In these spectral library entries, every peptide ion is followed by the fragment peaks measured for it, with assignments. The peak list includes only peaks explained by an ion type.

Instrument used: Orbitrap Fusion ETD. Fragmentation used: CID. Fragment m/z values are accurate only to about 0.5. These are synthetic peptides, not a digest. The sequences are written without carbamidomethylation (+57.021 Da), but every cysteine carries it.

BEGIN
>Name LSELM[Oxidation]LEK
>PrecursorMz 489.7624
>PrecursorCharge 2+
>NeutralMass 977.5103
m/e,relative abundance,annotation
147.0,38,y1
173.0,136,a2
183.1,44,b2-H2O
201.0,273,b2
258.1,31,y2-H2O
276.1,45,y2
312.1,117,b3-H2O
330.1,67,b3
389.3,568,y3
390.2,47,y3 iso1
415.2,24,a4
433.2,79,y7^2
443.2,56,b4
480.6,899,precursor-H2O^2
536.2,174,y4
537.2,33,y4 iso1
572.2,22,b5-H2O
590.2,50,b5
649.3,318,y5
650.3,98,y5 iso1
703.3,36,b6
760.4,27,y6-H2O
778.4,999,y6
779.3,271,y6 iso1
814.3,28,b7-H2O
832.3,161,b7
833.4,46,b7 iso1
847.4,50,y7-H2O
865.4,445,y7
866.3,139,y7 iso1
END
Probability: 99%